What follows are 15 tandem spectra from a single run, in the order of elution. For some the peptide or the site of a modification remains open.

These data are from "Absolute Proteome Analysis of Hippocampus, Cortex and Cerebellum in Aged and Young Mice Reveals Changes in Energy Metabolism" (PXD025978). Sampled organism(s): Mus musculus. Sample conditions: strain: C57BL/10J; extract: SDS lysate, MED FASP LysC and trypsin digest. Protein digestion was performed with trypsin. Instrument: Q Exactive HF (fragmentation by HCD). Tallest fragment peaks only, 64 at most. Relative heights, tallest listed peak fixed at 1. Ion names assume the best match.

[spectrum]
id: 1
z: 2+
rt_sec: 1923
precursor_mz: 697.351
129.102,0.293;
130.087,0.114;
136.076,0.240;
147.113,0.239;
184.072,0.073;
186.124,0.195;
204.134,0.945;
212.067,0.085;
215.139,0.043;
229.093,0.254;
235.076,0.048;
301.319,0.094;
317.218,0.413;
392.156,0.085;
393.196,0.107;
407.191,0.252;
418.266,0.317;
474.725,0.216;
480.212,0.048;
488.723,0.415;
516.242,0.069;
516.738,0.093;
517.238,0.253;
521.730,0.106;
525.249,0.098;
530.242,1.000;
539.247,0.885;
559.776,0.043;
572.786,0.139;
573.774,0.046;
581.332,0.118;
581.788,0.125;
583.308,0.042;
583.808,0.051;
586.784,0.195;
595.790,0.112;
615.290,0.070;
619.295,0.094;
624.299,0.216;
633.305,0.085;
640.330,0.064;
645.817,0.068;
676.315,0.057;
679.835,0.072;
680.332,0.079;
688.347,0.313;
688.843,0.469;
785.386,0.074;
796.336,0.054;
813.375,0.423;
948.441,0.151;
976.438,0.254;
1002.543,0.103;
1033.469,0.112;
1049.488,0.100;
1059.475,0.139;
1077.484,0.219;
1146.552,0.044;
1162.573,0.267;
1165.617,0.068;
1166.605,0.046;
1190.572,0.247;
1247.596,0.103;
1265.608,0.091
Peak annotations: y1-H2O (129.102) | y1-NH3 (130.087) | imm. Y (136.076) | y1 (147.113) | y2-H2O (186.124) | y2 (204.134) | b2-NH3 (212.067) | int(TI) (215.139) | b2 (229.093) | y3 (317.218) | b3 (392.156) | b7²⁺ (407.191) | y4 (418.266) | b8-NH3²⁺ (480.212) | b8²⁺ (488.723) | b9-H2O²⁺ (530.242) | b9²⁺ (539.247) | y5 (581.332) | y10²⁺ (583.308) | y10²⁺ 13C (583.808) | b10-H2O²⁺ (586.784) | b10²⁺ (595.790) | b11-H2O²⁺ (615.290) | b5 (619.295) | b11²⁺ (624.299) | y11²⁺ (640.330) | b6 (676.315) | p-H2O²⁺ (688.347) | p-NH3²⁺ (688.843) | b7 (813.375) | a8 (948.441) | b8 (976.438) | y9 (1002.543) | a9 (1049.488) | b9-H2O (1059.475) | b9 (1077.484) | a10 (1162.573) | y10 (1165.617) | b10 (1190.572) | b11 (1247.596)
Best hit: NNYARGHYTIGK
Confidence: 99%
PTMs: none
Calculated monoisotopic mass: 1392.6898 Da

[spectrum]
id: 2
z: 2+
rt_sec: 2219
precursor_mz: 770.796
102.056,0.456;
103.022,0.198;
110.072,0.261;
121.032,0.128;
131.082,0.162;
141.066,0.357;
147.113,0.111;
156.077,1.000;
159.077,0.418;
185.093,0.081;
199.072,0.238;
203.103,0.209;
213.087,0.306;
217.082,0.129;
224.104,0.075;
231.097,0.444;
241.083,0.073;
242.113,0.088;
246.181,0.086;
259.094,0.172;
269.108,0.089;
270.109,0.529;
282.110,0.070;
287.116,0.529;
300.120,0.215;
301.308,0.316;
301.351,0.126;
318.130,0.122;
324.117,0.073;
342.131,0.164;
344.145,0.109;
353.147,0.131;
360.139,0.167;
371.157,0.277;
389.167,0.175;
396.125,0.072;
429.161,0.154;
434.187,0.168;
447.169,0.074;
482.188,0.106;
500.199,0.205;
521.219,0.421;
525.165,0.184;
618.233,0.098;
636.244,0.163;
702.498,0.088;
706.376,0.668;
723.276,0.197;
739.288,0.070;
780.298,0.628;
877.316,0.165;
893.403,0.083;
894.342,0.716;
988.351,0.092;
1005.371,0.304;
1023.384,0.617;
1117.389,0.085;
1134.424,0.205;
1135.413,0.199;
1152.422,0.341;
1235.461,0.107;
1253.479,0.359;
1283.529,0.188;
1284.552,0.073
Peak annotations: imm. E (102.056) | imm. H (110.072) | a2 (131.082) | b2-H2O (141.066) | y1 (156.077) | b2 (159.077) | int(SE-H2O) (199.072) | int(ET-CO) (203.103) | int(ET-H2O) (213.087) | int(SE) (217.082) | int(ET) (231.097) | int(EE-H2O) (241.083) | int(EE) (259.094) | y2-H2O (269.108) | b3-H2O (270.109) | y2 (287.116) | int(SET-H2O) (300.120) | int(SET) (318.130) | int(ETE-H2O) (342.131) | int(ETE) (360.139) | b4-H2O (371.157) | b4 (389.167) | y3 (434.187) | int(SETE) (447.169) | b5-H2O (500.199) | y4 (521.219) | y5-H2O (618.233) | y5 (636.244) | y6 (723.276) | y7 (780.298) | y8-NH3 (877.316) | y8 (894.342) | y9-H2O (1005.371) | y9 (1023.384) | y10-H2O (1134.424) | y10 (1152.422) | y11-H2O (1235.461) | y11 (1253.479)
Best hit: ASETEENGSDSFMH
Confidence: 99%
PTMs: none
Calculated monoisotopic mass: 1539.5784 Da

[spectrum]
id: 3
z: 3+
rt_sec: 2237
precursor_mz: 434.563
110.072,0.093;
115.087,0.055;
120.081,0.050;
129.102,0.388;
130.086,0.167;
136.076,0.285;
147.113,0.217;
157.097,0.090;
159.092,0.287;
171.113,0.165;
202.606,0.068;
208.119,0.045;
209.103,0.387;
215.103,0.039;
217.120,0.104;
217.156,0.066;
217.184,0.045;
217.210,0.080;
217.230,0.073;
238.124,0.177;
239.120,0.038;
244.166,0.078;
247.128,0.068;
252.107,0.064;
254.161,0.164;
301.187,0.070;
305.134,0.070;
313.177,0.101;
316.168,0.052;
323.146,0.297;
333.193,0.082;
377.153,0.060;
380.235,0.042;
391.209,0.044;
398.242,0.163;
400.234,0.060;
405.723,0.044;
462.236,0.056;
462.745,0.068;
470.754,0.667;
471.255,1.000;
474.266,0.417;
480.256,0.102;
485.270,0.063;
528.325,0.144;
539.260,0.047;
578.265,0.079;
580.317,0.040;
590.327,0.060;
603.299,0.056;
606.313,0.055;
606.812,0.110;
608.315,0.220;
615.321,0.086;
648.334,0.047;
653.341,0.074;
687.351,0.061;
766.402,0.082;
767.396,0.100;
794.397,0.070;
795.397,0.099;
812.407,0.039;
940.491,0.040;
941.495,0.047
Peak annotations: y1-H2O (129.102) | y1-NH3 (130.086) | imm. Y (136.076) | y1 (147.113) | y2 (244.166) | y3 (301.187) | b3 (391.209) | y4 (398.242) | y5 (485.270) | y10-H2O²⁺ (606.313) | y10-NH3²⁺ (606.812) | y10²⁺ (615.321) | y6 (648.334) | b5 (653.341)
Best hit: AYRVYYSPGPK via the M+1 peak
Confidence: 99%
PTMs: none
Calculated monoisotopic mass: 1299.6612 Da

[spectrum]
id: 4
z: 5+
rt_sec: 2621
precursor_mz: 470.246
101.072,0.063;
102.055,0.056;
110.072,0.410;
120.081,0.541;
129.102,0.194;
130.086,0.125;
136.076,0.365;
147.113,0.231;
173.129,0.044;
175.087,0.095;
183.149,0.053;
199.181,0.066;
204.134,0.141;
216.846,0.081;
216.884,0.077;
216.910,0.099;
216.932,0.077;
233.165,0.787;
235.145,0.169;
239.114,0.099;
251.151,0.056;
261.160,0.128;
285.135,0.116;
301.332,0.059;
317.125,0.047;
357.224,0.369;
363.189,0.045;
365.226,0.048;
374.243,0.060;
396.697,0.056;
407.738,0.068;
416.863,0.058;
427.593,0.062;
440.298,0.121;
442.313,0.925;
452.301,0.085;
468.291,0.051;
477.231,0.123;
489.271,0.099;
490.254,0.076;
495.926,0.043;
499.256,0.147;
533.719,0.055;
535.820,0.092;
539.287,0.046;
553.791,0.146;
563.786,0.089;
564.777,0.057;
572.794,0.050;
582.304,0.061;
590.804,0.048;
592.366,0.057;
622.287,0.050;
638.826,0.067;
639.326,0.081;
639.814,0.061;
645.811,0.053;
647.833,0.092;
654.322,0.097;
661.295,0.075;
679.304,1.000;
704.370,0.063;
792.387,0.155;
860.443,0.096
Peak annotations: imm. Q (101.072) | imm. E (102.055) | imm. H (110.072) | y1-H2O (129.102) | y1-NH3 (130.086) | y1 (147.113) | b2 (239.114) | y6²⁺ (365.226) | y3 (374.243) | y11³⁺ (427.593) | b9²⁺ (533.719) | y9²⁺ (535.820) | y10²⁺ (592.366)
Best hit: HTPEDHPDHPLLLDAQRNIK via the M+1 peak
Confidence: 65%
Other candidates: something unlisted (confidence 35%)

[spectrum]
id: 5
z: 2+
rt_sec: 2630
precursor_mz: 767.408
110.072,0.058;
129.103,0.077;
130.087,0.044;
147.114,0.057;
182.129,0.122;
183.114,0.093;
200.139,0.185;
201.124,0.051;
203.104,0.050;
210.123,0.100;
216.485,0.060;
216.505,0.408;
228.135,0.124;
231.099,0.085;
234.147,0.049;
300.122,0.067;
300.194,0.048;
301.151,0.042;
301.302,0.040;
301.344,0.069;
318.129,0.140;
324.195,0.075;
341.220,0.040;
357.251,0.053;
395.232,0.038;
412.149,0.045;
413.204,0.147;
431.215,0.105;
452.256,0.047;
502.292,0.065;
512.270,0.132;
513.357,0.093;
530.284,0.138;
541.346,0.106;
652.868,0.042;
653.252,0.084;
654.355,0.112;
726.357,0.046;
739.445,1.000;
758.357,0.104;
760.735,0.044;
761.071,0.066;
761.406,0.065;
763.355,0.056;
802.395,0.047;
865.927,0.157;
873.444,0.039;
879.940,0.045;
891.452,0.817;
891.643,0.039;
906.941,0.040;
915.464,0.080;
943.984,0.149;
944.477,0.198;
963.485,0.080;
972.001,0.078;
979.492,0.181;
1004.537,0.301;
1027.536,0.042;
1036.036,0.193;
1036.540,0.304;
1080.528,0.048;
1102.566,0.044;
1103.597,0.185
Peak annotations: y1-H2O (129.103) | y1-NH3 (130.087) | y1 (147.114) | a2 (203.104) | b2 (231.099) | y2 (234.147) | b3-H2O (300.122) | int(SLV) (300.194) | b3 (318.129) | b4-H2O (413.204) | b4 (431.215) | a5 (502.292) | b5-H2O (512.270) | b5 (530.284) | y8-H2O (873.444) | y8 (891.452) | y9 (1004.537) | y10 (1103.597)
Best hit: TESLVIPSTRSESK
Confidence: 99%
PTMs: none
Calculated monoisotopic mass: 1532.8046 Da

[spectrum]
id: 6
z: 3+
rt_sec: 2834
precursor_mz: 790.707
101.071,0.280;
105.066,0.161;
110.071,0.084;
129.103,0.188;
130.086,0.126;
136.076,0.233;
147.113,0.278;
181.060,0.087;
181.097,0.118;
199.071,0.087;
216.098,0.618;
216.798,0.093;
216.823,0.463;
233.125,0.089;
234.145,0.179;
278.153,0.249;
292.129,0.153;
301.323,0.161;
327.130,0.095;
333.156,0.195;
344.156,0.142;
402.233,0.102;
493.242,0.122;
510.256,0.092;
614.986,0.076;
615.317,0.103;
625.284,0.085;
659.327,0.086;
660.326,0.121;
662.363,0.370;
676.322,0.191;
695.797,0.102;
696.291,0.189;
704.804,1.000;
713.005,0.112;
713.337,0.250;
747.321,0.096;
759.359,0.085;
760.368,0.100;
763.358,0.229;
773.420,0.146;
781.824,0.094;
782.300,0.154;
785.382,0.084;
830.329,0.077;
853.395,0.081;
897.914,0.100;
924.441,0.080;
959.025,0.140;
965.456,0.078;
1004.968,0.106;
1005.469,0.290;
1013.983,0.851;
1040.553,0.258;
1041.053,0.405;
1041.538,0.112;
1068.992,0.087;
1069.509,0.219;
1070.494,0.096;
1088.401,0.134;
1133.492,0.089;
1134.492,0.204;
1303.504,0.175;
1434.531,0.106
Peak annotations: imm. Q (101.071) | imm. H (110.071) | y1-H2O (129.103) | y1-NH3 (130.086) | y1 (147.113) | b2-NH3 (199.071) | b2 (216.098) | y2 (234.145) | b3-NH3 (327.130) | b3 (344.156) | y4 (510.256) | y5 (625.284) | y19³⁺ (676.322) | b15²⁺ (759.359) | y7 (853.395) | y18²⁺ (965.456) | y19-NH3²⁺ (1005.469) | y19²⁺ (1013.983) | b20²⁺ (1068.992) | y20-NH3²⁺ (1069.509)
Best hit: SQQPGGQLRN(+0.98)GGQHAIDDFESK
Confidence: 85%
Other candidates: something unlisted (confidence 15%)
PTMs: deamidation on N10
Calculated monoisotopic mass: 2369.0996 Da

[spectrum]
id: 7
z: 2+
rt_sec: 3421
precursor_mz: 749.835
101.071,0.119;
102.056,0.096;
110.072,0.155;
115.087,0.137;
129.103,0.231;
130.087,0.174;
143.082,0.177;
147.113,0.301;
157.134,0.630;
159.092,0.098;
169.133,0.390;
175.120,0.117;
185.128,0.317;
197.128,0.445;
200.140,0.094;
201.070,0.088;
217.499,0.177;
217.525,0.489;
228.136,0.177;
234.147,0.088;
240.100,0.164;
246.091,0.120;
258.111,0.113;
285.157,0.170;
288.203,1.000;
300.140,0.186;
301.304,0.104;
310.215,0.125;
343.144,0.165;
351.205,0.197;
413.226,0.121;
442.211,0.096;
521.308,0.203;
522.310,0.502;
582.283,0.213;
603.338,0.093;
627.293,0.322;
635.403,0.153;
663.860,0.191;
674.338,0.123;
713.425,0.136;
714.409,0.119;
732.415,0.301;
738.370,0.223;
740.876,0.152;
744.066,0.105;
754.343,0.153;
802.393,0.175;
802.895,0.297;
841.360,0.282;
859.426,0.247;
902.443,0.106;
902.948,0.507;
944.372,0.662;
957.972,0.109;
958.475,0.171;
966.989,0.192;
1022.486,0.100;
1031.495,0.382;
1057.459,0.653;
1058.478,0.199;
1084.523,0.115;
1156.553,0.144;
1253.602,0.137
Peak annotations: imm. Q (101.071) | a2 (115.087) | y1-H2O (129.103) | y1-NH3 (130.087) | b2 (143.082) | y1 (147.113) | y2 (234.147) | b3 (246.091) | int(CPV) (300.140) | int(PVL) (310.215) | b4 (343.144) | b5 (442.211) | y5 (582.283) | y12²⁺ (627.293) | y7 (754.343) | y8 (841.360) | y9 (944.372) | y10 (1057.459) | y11 (1156.553) | y12 (1253.602)
Best hit: AACPVLCSGN(+0.98)GQYSK
Confidence: 95%
PTMs: deamidation on N10
Calculated monoisotopic mass: 1497.6592 Da

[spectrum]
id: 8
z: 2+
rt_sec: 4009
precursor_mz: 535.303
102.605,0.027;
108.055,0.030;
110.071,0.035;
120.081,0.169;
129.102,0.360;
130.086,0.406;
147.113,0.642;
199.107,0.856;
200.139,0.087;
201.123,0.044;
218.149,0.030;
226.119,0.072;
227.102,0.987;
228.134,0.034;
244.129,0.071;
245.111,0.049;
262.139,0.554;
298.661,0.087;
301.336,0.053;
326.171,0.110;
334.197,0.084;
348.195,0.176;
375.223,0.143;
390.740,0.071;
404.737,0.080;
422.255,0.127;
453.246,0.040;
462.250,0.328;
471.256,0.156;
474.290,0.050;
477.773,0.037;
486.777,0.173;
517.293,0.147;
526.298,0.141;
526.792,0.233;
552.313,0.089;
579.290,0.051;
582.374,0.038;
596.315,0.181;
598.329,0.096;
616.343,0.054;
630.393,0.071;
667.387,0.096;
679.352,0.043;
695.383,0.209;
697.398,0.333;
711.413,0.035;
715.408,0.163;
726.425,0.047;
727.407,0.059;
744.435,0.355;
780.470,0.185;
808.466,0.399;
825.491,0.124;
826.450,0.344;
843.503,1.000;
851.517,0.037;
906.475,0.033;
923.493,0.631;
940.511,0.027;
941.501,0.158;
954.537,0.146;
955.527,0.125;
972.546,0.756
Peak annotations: y1-H2O (129.102) | y1-NH3 (130.086) | y1 (147.113) | a2 (199.107) | b2 (227.102) | y2-H2O (244.129) | y2-NH3 (245.111) | y2 (262.139) | b5²⁺ (298.661) | b3 (326.171) | b6²⁺ (348.195) | y3 (375.223) | b7²⁺ (404.737) | y7²⁺ (422.255) | b8-H2O²⁺ (453.246) | b8²⁺ (462.250) | y4 (474.290) | y8-H2O²⁺ (477.773) | y8²⁺ (486.777) | p-H2O²⁺ (526.298) | p-NH3²⁺ (526.792) | b5-NH3 (579.290) | b5 (596.315) | y5 (630.393) | a6 (667.387) | b6 (695.383) | y6-H2O (726.425) | y6-NH3 (727.407) | y6 (744.435) | a7 (780.470) | b7 (808.466) | y7-H2O (825.491) | y7 (843.503) | b8-NH3 (906.475) | b8 (923.493) | y8-H2O (954.537) | y8-NH3 (955.527) | y8 (972.546)
Best hit: PEVNRVLDK
Confidence: 99%
PTMs: none
Calculated monoisotopic mass: 1068.5928 Da

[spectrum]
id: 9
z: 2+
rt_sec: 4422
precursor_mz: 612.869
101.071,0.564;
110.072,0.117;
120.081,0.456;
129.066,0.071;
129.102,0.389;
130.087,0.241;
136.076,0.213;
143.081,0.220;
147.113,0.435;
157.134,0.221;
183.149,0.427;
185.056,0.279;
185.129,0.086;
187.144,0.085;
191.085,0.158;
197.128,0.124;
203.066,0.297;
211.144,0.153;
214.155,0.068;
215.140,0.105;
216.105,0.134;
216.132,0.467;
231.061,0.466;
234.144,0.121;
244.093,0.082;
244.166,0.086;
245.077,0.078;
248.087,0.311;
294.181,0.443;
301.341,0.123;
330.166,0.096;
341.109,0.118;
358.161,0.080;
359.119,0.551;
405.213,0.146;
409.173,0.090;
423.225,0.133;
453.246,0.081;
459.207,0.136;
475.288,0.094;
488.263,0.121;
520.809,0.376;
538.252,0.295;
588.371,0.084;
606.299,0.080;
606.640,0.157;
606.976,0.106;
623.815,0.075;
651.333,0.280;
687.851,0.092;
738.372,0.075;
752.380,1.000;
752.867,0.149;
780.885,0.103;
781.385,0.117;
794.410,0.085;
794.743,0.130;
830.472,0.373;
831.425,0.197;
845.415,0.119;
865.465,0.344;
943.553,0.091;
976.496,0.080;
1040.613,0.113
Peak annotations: imm. Q (101.071) | y1-H2O (129.102) | y1-NH3 (130.087) | y1 (147.113) | a2 (157.134) | b2 (185.129) | y2-H2O (216.132) | y2 (234.144) | int(PINQ) (453.246) | y5 (475.288) | y10²⁺ (520.809) | y6 (588.371) | y8 (830.472) | y9 (943.553) | y10 (1040.613)
Best hit: ALPINQIAAVSK
Confidence: 99%
PTMs: none
Calculated monoisotopic mass: 1223.7238 Da

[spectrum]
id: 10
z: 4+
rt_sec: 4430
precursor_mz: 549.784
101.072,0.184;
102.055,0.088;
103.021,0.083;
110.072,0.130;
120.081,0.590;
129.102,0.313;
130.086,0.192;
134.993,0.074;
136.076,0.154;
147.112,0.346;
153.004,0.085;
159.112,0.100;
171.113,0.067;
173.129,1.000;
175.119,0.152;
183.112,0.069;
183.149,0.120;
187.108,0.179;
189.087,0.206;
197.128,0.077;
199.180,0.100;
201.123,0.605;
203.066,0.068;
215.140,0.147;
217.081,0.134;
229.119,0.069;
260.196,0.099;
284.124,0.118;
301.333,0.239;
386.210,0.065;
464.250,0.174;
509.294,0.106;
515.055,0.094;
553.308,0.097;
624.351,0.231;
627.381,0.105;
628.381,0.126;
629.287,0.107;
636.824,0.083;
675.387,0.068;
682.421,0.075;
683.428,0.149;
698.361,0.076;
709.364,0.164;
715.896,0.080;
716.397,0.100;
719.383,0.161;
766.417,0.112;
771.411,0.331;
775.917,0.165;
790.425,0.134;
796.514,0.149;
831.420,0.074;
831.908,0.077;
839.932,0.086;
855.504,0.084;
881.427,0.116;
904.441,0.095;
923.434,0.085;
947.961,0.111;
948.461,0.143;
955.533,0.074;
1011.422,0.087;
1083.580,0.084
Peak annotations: imm. Q (101.072) | imm. E (102.055) | imm. H (110.072) | imm. F (120.081) | y1-H2O (129.102) | y1-NH3 (130.086) | imm. Y (136.076) | y1 (147.112) | int(VS-CO) (159.112) | a2 (173.129) | b2-H2O (183.112) | int(VS) (187.108) | int(SE-CO) (189.087) | b2 (201.123) | int(SE) (217.081) | y6²⁺ (386.210) | y4 (553.308) | y5 (624.351) | y18³⁺ (698.361) | y6 (771.411) | y14-NH3²⁺ (831.420) | y14²⁺ (839.932) | y15²⁺ (904.441) | y16²⁺ (947.961) | y16²⁺ 13C (948.461) | y8 (955.533) | y9 (1083.580)
Best hit: TVVSEQCNHLQAIFASRYK via the M+2 peak
Confidence: 99%
PTMs: none
Calculated monoisotopic mass: 2193.1001 Da

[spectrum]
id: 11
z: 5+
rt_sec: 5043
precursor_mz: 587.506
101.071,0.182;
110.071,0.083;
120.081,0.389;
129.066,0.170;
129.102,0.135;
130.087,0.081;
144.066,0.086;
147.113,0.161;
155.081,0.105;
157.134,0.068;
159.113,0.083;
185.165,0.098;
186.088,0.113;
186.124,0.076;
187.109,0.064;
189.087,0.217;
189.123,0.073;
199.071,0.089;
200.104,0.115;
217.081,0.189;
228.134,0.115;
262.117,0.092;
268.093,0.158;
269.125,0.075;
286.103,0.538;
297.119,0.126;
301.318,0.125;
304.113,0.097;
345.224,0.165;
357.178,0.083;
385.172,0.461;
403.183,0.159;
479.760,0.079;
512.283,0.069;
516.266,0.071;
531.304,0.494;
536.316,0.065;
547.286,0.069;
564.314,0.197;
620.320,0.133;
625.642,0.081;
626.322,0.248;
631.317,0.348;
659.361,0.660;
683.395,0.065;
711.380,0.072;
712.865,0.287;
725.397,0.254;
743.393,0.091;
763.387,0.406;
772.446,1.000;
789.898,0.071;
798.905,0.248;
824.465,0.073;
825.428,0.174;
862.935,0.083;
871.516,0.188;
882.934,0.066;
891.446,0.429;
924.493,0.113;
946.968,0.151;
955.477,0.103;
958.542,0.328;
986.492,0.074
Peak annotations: a2 (101.071) | imm. H (110.071) | imm. F (120.081) | b2 (129.066) | y1-H2O (129.102) | y1-NH3 (130.087) | y1 (147.113) | y3²⁺ (159.113) | int(GGA) (186.088) | b3 (200.104) | int(PPGLF) (512.283) | a7 (536.316) | b7 (564.314) | y10²⁺ (620.320) | b8 (711.380) | y12²⁺ (712.865) | y13²⁺ (763.387) | y14-H2O²⁺ (789.898) | y14²⁺ (798.905) | b9 (825.428) | y16²⁺ (862.935) | y17-NH3²⁺ (882.934) | y17²⁺ (891.446) | b10 (924.493) | y18-NH3²⁺ (946.968) | y18²⁺ (955.477)
Best hit: AGAPPGLFNVVQGGAATGQFLCHHREVAK via the M+1 peak
Confidence: 99%
PTMs: none
Calculated monoisotopic mass: 2931.4926 Da

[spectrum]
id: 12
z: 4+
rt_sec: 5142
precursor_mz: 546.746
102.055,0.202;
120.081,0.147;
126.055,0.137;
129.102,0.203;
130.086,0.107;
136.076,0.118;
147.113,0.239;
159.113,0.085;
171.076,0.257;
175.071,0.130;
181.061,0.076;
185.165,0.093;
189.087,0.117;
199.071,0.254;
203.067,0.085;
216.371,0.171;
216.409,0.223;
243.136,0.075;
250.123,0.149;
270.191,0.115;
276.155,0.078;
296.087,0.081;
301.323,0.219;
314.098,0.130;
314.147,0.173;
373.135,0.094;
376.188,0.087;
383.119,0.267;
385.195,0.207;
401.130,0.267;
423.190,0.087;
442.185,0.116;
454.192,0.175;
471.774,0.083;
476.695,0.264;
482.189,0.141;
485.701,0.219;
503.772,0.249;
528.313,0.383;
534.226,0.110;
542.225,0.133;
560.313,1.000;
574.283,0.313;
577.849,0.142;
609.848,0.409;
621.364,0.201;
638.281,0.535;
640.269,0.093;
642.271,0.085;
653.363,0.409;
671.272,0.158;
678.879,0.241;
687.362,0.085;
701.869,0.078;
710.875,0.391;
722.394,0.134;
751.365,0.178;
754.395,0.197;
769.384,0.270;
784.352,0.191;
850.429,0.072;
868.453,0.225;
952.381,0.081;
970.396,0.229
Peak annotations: imm. E (102.055) | imm. F (120.081) | y1-H2O (129.102) | y1-NH3 (130.086) | imm. Y (136.076) | y1 (147.113) | y2 (250.123) | b7²⁺ (442.185) | b8-H2O²⁺ (476.695) | b8²⁺ (485.701) | b9²⁺ (534.226) | y4 (542.225) | y16³⁺ (638.281) | b5 (640.269) | b11-H2O²⁺ (642.271) | y5 (671.272) | y6 (784.352) | b8-H2O (952.381) | b8 (970.396)
Best hit: RDHCQWGSPFSVIEYECK
Confidence: 99%
PTMs: none
Calculated monoisotopic mass: 2182.9564 Da

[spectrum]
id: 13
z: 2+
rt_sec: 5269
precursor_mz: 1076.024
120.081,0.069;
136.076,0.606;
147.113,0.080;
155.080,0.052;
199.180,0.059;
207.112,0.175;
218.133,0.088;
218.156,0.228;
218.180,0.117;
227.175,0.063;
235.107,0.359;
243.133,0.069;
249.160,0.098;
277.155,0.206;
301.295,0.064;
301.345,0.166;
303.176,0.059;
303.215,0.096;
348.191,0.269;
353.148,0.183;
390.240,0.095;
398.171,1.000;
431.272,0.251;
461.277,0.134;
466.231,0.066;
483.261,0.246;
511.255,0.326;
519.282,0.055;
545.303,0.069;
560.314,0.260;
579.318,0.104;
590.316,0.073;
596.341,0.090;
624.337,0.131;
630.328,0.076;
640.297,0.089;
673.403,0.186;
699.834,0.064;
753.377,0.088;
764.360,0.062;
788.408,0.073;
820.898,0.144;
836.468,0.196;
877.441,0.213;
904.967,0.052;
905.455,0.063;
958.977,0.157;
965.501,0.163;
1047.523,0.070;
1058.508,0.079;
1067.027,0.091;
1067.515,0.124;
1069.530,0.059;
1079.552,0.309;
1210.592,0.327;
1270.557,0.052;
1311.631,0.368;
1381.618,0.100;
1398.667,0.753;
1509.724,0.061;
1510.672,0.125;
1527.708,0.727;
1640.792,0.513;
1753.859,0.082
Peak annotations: imm. Y (136.076) | y1 (147.113) | int(LL-CO) (199.180) | a2 (207.112) | int(LL) (227.175) | b2 (235.107) | int(LE) (243.133) | int(YL-CO) (249.160) | int(YL) (277.155) | y2 (303.215) | int(AYL) (348.191) | int(YLL) (390.240) | b3 (398.171) | y3 (431.272) | int(AYLL) (461.277) | a4 (483.261) | b4 (511.255) | int(YLLE) (519.282) | y4 (560.314) | a5 (596.341) | b5 (624.337) | y5 (673.403) | y11²⁺ (699.834) | b6 (753.377) | y12²⁺ (764.360) | y13²⁺ (820.898) | y6 (836.468) | y14²⁺ (877.441) | y15²⁺ (958.977) | y7 (965.501) | p-H2O²⁺ (1067.027) | p-NH3²⁺ (1067.515) | y8 (1079.552) | y9 (1210.592) | y10 (1311.631) | y11-NH3 (1381.618) | y11 (1398.667) | y12-NH3 (1510.672) | y12 (1527.708) | y13 (1640.792) | y14 (1753.859)
Best hit: YAYLLESTMNEYIEQRK
Confidence: 99%
PTMs: none
Calculated monoisotopic mass: 2150.0354 Da

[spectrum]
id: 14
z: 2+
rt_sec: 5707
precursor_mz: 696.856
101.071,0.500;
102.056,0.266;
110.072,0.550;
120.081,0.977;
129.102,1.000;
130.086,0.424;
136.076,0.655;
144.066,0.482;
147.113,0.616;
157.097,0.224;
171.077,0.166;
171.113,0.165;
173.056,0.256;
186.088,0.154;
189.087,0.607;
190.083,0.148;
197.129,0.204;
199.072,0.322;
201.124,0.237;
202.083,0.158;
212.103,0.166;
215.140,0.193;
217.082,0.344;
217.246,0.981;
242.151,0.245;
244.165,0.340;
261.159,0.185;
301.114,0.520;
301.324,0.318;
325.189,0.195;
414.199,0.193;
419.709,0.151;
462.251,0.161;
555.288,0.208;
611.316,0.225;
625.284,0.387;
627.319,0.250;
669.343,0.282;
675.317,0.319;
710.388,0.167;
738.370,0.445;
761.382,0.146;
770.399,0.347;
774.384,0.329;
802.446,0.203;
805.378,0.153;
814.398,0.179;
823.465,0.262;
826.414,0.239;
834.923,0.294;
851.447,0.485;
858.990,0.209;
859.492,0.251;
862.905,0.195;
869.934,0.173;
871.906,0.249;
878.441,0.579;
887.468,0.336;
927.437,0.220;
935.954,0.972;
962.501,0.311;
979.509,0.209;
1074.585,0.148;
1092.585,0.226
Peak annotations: imm. Q (101.071) | imm. E (102.056) | imm. F (120.081) | y1-H2O (129.102) | y1-NH3 (130.086) | y1 (147.113) | b2 (173.056) | b3 (301.114) | b4 (414.199) | y5 (625.284) | y6 (738.370) | y7 (851.447) | y8 (979.509) | y9-H2O (1074.585) | y9 (1092.585)
Best hit: N(+0.98)GQLQILSDFEK
Confidence: 98%
PTMs: deamidation on N1
Calculated monoisotopic mass: 1391.6933 Da

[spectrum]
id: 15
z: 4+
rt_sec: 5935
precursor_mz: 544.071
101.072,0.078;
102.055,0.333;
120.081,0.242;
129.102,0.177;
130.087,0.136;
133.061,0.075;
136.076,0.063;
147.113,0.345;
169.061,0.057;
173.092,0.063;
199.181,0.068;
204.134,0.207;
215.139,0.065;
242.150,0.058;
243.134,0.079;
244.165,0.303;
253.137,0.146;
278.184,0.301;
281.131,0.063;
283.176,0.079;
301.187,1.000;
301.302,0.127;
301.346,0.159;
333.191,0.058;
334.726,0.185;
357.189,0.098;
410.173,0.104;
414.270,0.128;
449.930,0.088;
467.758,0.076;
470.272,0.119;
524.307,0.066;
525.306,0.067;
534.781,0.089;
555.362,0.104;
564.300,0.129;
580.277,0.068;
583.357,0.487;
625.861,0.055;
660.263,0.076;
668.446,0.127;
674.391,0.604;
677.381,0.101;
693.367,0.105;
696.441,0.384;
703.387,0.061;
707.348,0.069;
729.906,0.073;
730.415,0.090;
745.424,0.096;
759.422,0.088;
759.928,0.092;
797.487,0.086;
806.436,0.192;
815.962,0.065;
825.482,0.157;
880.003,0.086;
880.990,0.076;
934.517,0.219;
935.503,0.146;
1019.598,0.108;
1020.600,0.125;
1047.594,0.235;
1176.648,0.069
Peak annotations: imm. Q (101.072) | imm. E (102.055) | y1-H2O (129.102) | y1-NH3 (130.087) | imm. Y (136.076) | y1 (147.113) | a2 (173.092) | y2 (204.134) | int(LE-CO) (215.139) | int(LQ) (242.150) | int(LE) (243.134) | b5-H2O²⁺ (283.176) | y3 (301.187) | b3 (357.189) | y4 (414.270) | y11³⁺ (449.930) | b4 (470.272) | y5-NH3 (525.306) | a5 (555.362) | b5 (583.357) | y10²⁺ (625.861) | a6 (668.446) | y11²⁺ (674.391) | int(PYRYL) (693.367) | b6 (696.441) | y12-H2O²⁺ (729.906) | b12²⁺ (759.422) | b12²⁺ 13C (759.928) | a7 (797.487) | b13²⁺ (815.962) | b7 (825.482) | b14²⁺ (880.003)
Best hit: AERILLEPYRYLLQLPGK via the M+1 peak
Confidence: 99%
PTMs: none
Calculated monoisotopic mass: 2171.2467 Da